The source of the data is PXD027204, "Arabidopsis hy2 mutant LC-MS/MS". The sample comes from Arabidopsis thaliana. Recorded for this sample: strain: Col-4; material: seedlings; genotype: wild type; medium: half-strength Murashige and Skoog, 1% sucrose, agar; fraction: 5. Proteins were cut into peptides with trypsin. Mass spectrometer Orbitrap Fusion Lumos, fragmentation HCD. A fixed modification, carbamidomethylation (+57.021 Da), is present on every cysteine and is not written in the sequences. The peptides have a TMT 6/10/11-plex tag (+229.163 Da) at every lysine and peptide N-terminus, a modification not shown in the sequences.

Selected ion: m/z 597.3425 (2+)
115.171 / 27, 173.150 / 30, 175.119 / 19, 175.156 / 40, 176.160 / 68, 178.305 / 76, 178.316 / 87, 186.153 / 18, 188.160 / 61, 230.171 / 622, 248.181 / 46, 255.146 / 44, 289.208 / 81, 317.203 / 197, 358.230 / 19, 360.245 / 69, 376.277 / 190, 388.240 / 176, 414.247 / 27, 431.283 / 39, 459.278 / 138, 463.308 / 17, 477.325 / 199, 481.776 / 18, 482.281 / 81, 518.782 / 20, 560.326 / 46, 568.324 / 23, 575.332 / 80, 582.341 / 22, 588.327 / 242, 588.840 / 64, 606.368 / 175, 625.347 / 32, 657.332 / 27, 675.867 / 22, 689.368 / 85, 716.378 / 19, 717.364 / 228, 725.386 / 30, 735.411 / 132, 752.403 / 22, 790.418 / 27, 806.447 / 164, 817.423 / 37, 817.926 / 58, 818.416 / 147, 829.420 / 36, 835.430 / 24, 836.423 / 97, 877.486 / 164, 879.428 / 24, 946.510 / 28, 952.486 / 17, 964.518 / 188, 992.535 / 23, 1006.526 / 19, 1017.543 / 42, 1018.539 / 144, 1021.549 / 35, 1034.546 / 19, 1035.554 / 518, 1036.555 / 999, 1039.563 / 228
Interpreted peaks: 230.171 is whole tag | 588.327 is b4 | 717.364 is b5 | 477.325 is y2 | 317.203 is b1 | 376.277 is y1 | 388.240 is b2 | 606.368 is y3 | 806.447 is y5 | 877.486 is y6 | 818.416 is b6 | 459.278 is b3 | 735.411 is y4 | 689.368 is a5 | 289.208 is a1 | 360.245 is a2 | 560.326 is a4 | 431.283 is a3 | 790.418 is a6
Match: SAAEETK (99%)
Modifications: only the fixed ones; Elemental formula: C45[13C]8H90N10[15N]2O18; Mass error: -0.1 ppm; Intensity explained: 47%; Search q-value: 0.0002; Neutral mass: 1192.670 Da; Residues the ladder does not order: none